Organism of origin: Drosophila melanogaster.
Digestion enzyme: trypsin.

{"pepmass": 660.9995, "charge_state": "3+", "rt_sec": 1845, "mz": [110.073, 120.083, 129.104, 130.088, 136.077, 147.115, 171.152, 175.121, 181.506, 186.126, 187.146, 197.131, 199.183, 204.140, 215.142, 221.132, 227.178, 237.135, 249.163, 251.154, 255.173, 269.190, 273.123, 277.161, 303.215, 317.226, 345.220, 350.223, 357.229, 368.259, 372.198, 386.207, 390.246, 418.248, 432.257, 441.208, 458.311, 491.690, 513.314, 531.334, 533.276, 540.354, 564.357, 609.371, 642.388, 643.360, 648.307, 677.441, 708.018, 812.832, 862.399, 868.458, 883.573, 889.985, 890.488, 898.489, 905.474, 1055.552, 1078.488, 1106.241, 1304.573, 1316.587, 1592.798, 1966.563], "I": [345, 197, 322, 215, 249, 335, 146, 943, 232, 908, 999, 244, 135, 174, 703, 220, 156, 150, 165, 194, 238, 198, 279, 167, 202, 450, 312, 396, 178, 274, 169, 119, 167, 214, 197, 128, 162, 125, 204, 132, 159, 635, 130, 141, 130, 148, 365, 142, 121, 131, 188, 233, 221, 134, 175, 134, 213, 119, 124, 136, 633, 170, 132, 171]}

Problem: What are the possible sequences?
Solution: TLIVHLPESEDVDDDRK (confident, 99%)

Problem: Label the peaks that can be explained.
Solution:
y1 147.115
y2 303.215
y3 418.248
y4 533.276
y5 648.307
y7 862.399
y9 1078.488
y11 1304.573
b2 215.142
b5 564.357
b6 677.441
y1-18 129.104
y1-17 130.088
b2-18 197.131
a2 187.146
internal IVH 350.223
imm H 110.073

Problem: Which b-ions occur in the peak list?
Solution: b2, b5 and b6.

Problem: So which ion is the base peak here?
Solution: That peak, m/z 187.146, is a2: the first 2 residues (TL), charge 1+, minus CO.

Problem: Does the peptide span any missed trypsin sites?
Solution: 1; cleavage was missed after R16.